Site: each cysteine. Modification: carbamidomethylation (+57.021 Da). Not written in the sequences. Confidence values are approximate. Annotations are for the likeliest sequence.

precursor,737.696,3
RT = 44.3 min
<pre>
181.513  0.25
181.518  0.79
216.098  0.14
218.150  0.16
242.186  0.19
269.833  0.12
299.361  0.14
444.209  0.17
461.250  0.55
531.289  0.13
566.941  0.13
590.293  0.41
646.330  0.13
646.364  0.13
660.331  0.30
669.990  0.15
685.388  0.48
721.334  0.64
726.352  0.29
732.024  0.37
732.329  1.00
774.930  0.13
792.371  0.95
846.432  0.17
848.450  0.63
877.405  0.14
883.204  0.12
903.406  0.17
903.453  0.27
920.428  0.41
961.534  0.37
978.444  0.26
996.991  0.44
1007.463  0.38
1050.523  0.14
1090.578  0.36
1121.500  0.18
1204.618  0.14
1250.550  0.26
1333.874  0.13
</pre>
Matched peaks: 218.150 = y2, 461.250 = y4, 590.293 = y5, 721.334 = y6, 792.371 = y7, 920.428 = y8, 1007.463 = y9, 1121.500 = y10, 1250.550 = y11, 877.405 = y15^2, 242.186 = b2, 685.388 = b6, 848.450 = b7, 961.534 = b8, 1090.578 = b9, 1204.618 = b10, 646.330 = b11^2, 903.406 = y8-17, 732.024 = precursor-17^3, 216.098 = internal SQ, 444.209 = internal DTQV
Leading candidate: LKDTQVYIENSQAMEGWAK
Certainty: very strong
Formula: C97H151N25O32S
Explained intensity: 59%
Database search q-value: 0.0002
From protein: Ion transport domain-containing protein (CHLRE_16g655950v5, A0A2K3CT75)
Residues whose order the peaks leave open: L1-K2, D3-T4, Q5-V6, G16-W17, A18-K19
Apparently also in the isolation window: QEAMEKEMGEFGSVEDIQR (3+), giving 531.289 = y4, 660.331 = y5, 846.432 = y7, 903.453 = y8, 1050.523 = y9

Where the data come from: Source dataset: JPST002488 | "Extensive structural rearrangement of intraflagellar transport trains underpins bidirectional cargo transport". The sample was obtained from Chlamydomonas reinhardtii. Recorded for this sample: strain: CC-4422 (dhc1b-3, mt+); genotype: dhc1b-3 temperature-sensitive dynein-2 heavy chain mutant; material: cilia; treatment: 34 °C for 10 hours, in situ DSSO cross-linking; medium: Tris-acetate-phosphate (TAP); extract: DSSO cross-linked peptides, size exclusion chromatography fraction; fraction: SEC C4. The protease used was trypsin. MS used: Orbitrap Eclipse.